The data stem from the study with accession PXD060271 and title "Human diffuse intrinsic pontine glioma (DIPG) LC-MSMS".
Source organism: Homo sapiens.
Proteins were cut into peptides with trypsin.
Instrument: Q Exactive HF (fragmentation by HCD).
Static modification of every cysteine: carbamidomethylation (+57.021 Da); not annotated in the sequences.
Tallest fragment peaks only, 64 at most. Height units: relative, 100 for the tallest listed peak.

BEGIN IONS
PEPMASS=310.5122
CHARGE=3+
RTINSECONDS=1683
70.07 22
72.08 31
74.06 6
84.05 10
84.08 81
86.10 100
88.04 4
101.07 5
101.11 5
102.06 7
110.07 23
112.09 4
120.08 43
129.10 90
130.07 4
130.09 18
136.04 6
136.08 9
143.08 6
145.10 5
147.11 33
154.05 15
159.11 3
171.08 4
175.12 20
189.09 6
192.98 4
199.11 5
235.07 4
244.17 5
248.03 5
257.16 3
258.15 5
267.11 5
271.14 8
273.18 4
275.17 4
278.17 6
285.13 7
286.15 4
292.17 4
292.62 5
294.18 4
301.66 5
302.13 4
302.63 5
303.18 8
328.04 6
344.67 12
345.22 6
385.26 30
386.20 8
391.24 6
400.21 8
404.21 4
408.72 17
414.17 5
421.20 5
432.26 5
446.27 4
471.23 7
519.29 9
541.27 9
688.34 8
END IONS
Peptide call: LKFHEQK
Confidence: 99%
Modified residues: none
Elemental formula: C43H68N12O11
Error: +1.8 ppm
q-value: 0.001
Source protein: U3 small nucleolar ribonucleoprotein protein IMP3 (IMP3, Q9NV31)
Location: 5-11
Species: Homo sapiens
Precursor neutral mass: 928.515 Da
Order not fixed by the main ion series: none
Matched peaks: y1 = 147.11 | y1^2 = 74.06 | y2 = 275.17 | y3 = 404.21 | y4 = 541.27 | y4^2 = 271.14 | y5 = 688.34 | y5^2 = 344.67 | y6^2 = 408.72 | y1-H2O = 129.10 | y1-NH3 = 130.09 | y2-NH3 = 258.15 | y3-H2O = 386.20 | y6-NH3^2 = 400.21 | internal FHE = 414.17 | immonium E-H2O = 84.05 | immonium K-NH3 = 84.08 | immonium L/I = 86.10 | immonium Q = 101.07 | immonium K = 101.11 | immonium E = 102.06 | immonium H = 110.07 | immonium F = 120.08